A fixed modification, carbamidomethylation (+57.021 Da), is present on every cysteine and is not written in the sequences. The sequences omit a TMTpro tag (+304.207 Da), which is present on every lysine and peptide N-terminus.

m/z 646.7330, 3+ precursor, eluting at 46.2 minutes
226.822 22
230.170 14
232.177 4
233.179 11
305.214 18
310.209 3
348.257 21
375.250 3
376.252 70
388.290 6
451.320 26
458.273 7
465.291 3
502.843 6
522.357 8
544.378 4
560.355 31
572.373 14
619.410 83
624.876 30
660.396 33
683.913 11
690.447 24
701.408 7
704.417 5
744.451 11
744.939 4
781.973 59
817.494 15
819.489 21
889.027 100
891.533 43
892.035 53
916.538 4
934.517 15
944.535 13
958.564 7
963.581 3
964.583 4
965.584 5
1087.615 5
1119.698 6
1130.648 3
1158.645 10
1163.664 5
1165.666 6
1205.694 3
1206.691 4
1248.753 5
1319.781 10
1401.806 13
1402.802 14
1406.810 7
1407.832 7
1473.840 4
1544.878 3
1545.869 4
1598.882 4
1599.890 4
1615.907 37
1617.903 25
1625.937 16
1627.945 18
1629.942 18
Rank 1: APVKDEAPAK - 0.99
Molecular formula: C69[13C]21H151N15[15N]6O24
Calculated mass: 1937.1767 Da
Precursor mass error: +0.2 ppm
Matched intensity: 48%
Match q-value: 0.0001
Protein's organism: Bdellovibrio bacteriovorus
Order not shown by the fragments: P2-V3
Labelled peaks: 619.41 [y3]; 376.25 [b1]; 781.97 [y9^2]; 660.40 [b7^2]; 560.36 [b5^2]; 624.88 [b6^2]; 451.32 [y1]; 690.45 [y4]; 819.49 [y5]; 348.26 [a1]; 305.21 [cleaved tag]; 934.52 [y6]; 572.37 [b3]; 944.54 [PVKDEA internal]; 683.91 [y7^2]; 1319.78 [b7]; 522.36 [y2]; 502.84 [b4^2]; 1119.70 [b5]; 1248.75 [b6]; 544.38 [a3]; 310.21 [y3^2]

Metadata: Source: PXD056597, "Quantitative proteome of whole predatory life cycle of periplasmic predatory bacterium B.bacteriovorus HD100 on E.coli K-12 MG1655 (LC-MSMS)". Derived from Bdellovibrio bacteriovorus HD100. Conditions of this sample: strain: HD100 and K-12 MG1655; material: cell pellet; genotype: wild type; medium: Ca/HEPES buffer. Digested with trypsin. Analysis was carried out on Orbitrap Fusion Lumos.